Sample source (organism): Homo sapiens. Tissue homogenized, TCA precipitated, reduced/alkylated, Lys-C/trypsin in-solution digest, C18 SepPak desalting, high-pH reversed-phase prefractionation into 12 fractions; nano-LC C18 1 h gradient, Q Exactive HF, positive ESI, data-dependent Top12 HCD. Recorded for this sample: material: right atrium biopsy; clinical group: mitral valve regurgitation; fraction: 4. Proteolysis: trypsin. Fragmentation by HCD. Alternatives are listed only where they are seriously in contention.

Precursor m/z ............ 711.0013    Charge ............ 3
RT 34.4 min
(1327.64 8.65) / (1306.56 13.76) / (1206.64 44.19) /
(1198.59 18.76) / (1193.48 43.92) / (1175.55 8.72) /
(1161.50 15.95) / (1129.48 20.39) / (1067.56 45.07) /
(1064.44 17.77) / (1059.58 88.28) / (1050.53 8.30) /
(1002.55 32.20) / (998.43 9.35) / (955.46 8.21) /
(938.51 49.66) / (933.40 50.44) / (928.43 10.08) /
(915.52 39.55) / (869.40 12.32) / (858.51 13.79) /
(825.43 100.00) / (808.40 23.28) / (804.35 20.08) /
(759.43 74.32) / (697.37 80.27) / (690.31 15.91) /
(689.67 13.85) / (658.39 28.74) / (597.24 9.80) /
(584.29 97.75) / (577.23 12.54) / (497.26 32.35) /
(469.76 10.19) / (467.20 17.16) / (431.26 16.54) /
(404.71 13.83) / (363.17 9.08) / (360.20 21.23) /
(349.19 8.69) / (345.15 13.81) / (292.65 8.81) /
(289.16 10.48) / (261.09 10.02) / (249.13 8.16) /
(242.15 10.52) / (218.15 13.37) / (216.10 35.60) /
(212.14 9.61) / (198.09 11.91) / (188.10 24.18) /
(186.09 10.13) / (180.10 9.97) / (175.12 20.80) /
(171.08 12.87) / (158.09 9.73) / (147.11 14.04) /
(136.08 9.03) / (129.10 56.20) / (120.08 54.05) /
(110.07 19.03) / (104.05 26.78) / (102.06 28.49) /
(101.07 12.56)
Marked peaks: 175.12 = y1+, 289.16 = y2+, 360.20 = y3+, 497.26 = y4+, 249.13 = y4++, 584.29 = y5+, 292.65 = y5++, 697.37 = y6+, 349.19 = y6++, 825.43 = y7+, 938.51 = y8+, 469.76 = y8++, 1067.56 = y9+, 1198.59 = y10+, 1327.64 = y11+, 928.43 = y16++, 577.23 = b5+, 690.31 = b6+, 804.35 = b7+, 933.40 = b8+, 467.20 = b8++, 1064.44 = b9+, 1193.48 = b10+, 597.24 = b10++, 1306.56 = b11+, 158.09 = y1-NH3+, 808.40 = y7-NH3+, 404.71 = y7-NH3++, 1050.53 = y9-NH3+, 212.14 = b2-CH4SO+, 869.40 = b8-CH4SO+, 1129.48 = b10-CH4SO+, 689.67 = p-CH4SO+++, 186.09 = int(AN), 242.15 = int(IQ), 261.09 = int(EM), 101.07 = imm Q, 102.06 = imm E, 104.05 = imm M, 110.07 = imm H
Assignment: KM[Oxidation]EGDLNEMEIQLSHANR
Estimated confidence: 99%
Elemental formula: C86H143N27O32S2
Theoretical neutral mass: 2129.9834 Da
Mass error: -0.6 ppm
Bonds covered: 14 of 17
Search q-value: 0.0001